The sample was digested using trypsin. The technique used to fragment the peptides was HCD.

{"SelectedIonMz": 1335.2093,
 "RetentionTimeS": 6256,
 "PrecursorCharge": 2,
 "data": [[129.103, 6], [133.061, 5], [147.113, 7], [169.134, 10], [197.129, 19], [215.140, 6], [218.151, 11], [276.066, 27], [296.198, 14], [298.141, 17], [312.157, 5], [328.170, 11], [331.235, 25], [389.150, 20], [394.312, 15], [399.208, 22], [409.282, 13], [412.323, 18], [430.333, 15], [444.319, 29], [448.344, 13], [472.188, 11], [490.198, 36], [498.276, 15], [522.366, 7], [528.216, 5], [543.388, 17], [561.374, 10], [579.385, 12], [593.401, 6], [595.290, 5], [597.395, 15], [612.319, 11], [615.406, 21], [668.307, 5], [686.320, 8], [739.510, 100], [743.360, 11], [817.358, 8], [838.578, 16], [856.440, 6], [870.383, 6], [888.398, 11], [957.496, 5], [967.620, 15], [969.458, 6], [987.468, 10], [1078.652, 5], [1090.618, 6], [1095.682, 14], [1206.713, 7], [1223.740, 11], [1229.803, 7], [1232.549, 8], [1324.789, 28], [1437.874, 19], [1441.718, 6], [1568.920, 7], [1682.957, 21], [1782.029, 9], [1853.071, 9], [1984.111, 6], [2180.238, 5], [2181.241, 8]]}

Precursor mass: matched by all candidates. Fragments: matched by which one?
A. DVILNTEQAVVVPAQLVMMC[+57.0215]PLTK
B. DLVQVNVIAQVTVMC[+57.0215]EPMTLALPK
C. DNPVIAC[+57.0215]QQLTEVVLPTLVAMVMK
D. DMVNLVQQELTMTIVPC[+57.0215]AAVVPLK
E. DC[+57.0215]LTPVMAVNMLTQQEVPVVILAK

DC[+57.0215]LTPVMAVNMLTQQEVPVVILAK, candidate E. The counts of b and y ions that match are 1 for A, 1 for B, 1 for C, 1 for D and 27 for E.

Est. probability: 99%
Identified fragments:
739.51  y7
490.20  b4
444.32  y4
1324.79  y12
276.07  b2
331.24  y3
399.21  internal PVMA
1682.96  y15
389.15  b3
1437.87  y13
197.13  internal PV
543.39  y5
838.58  y8
967.62  y9
498.28  internal PVMAV
1095.68  y10
296.20  internal VPV
409.28  internal PVVI
472.19  b4-H2O
1223.74  y11
888.40  b8
218.15  y2
328.17  internal PVM
612.32  internal PVMAVN
987.47  b9
169.13  internal PV-CO
1782.03  y16
1853.07  y17
686.32  b6
1232.55  b11
817.36  b7
2181.24  y20+i
1568.92  y14
522.37  internal PVVIL
147.11  y1
1206.71  y11-NH3
1984.11  y18
215.14  internal LT
870.38  b8-H2O
1090.62  y20(2+)
593.40  internal PVVILA
969.46  b9-H2O
129.10  y1-H2O
2180.24  y20
668.31  b6-H2O
1078.65  y10-NH3